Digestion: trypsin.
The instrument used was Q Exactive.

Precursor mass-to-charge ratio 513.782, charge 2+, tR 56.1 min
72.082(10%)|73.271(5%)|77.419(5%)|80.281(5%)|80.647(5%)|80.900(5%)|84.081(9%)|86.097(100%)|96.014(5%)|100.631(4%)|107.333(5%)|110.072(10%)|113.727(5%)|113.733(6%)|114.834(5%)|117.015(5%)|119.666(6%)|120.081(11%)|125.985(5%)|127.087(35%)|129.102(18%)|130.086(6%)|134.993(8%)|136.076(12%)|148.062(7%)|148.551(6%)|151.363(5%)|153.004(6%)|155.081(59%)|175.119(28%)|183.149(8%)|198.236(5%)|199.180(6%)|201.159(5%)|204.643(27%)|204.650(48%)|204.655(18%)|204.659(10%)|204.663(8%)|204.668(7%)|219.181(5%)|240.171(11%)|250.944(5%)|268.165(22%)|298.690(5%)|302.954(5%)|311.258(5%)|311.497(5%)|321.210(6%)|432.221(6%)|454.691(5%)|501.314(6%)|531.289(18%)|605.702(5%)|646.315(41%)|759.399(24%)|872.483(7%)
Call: GPLLDVAADR
Est. probability: 0.99
Other candidates: none
PTMs: none; Molecular formula: C44H75N13O15; Explained intensity: 50%; Bond coverage: 6 of 9; Observed mass: 1025.549 Da; Order taken from the database: G1-P2, A7-D9
Explained peaks: {"72.082": "imm. V", "86.097": "imm. L/I", "127.087": "a2", "155.081": "b2", "175.119": "y1", "240.171": "a3", "268.165": "b3", "432.221": "y4", "531.289": "y5", "646.315": "y6", "759.399": "y7", "872.483": "y8"}